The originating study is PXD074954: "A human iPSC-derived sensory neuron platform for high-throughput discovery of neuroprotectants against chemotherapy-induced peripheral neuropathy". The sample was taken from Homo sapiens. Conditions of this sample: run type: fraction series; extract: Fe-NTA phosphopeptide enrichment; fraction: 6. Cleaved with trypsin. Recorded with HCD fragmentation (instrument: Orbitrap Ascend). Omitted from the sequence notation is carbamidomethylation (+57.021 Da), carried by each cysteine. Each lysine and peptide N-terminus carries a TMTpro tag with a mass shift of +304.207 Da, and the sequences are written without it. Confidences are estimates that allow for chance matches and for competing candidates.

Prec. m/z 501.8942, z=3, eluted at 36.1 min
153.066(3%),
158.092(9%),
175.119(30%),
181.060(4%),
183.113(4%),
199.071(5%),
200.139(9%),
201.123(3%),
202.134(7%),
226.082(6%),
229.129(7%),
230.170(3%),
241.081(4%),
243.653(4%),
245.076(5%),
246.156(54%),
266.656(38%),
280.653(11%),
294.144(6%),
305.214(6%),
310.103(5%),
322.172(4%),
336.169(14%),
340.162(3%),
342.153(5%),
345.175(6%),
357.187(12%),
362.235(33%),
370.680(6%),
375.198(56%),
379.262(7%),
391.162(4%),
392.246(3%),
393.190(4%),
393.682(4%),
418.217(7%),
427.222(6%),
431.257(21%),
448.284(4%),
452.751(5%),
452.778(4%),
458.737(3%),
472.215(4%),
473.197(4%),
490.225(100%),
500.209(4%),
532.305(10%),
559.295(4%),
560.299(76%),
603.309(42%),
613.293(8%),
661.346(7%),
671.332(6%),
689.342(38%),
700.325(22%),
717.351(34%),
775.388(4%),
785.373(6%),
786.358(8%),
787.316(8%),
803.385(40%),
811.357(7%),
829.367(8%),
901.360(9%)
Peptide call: GS[Phospho]EENLDEAR (0.99)
Modifications: phosphorylation on S2
Calculated monoisotopic mass: 1502.6575 Da
Error: +2.2 ppm
Matched intensity: 70%
From protein: Alpha-adducin (ADD1, P35611)
Location: 585-594
Taxon: Homo sapiens
Measured neutral mass: 1502.661 Da
Stretches of unproven order: S2-E4
Peak assignments:
y4 490.225
b3-H3PO4 560.299
y3 375.198
y2 246.156
y5 603.309
b5-H3PO4 803.385
b4-H3PO4 689.342
y6 717.351
b1 362.235
y1 175.119
y6-NH3 700.325
b2-H3PO4 431.257
y3-H2O 357.187
y1-NH3 158.092
b5 901.360
b4 787.316
y7-NH3 829.367
y2-NH3 229.129
whole tag 305.214
int(DE) 245.076
y4-H2O 472.215
y4-NH3 473.197